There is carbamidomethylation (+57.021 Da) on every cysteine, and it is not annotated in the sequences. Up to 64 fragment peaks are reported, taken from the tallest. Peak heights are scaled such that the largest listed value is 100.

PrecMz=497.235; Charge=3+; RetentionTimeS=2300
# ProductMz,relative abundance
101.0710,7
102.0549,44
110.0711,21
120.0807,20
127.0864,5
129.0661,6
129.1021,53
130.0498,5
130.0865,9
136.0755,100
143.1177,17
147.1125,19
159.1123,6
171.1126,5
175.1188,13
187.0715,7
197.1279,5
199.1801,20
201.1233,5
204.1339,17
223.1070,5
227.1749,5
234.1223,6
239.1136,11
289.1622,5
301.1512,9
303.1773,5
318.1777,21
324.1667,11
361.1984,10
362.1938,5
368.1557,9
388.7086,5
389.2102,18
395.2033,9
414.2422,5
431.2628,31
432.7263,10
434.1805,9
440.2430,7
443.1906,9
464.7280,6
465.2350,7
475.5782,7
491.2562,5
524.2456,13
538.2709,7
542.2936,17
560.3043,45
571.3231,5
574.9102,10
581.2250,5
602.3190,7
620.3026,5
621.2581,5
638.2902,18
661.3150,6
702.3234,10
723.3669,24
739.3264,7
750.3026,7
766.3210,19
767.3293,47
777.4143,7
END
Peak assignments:
* 147.1125 = y1 +K
* 204.1339 = y2 +G
* 318.1777 = y3 +N
* 431.2628 = y4 +L
* 560.3043 = y5 +E
* 723.3669 = y6 +Y
* 324.1667 = b3 +SVH
* 395.2033 = b4 +A
* 524.2456 = b5 +E
* 638.2902 = b6 +N
* 767.3293 = b7 +E
* 129.1021 = y1-H2O
* 130.0865 = y1-NH3
* 301.1512 = y3-NH3
* 542.2936 = y5-H2O
* 621.2581 = b6-NH3
* 750.3026 = b7-NH3
* 159.1123 = a2
* 102.0549 = imm E
* 110.0711 = imm H
* 136.0755 = imm Y
Assignment: SVHAENEYELNGK
Match probability: 99%
PTMs: none; Molecular formula: C63H96N18O24; Monoisotopic mass: 1488.6845 Da; Share of listed intensity explained: 60%; Cleavages seen: 10 of 12; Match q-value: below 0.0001; Measured neutral mass: 1488.683 Da; Residues whose order the peaks leave open: S1-H3

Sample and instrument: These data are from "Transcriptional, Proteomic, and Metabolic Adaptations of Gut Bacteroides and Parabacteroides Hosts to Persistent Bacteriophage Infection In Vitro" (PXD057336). The digest was prepared with trypsin. MS/MS on Orbitrap Exploris 480, fragmentation by HCD.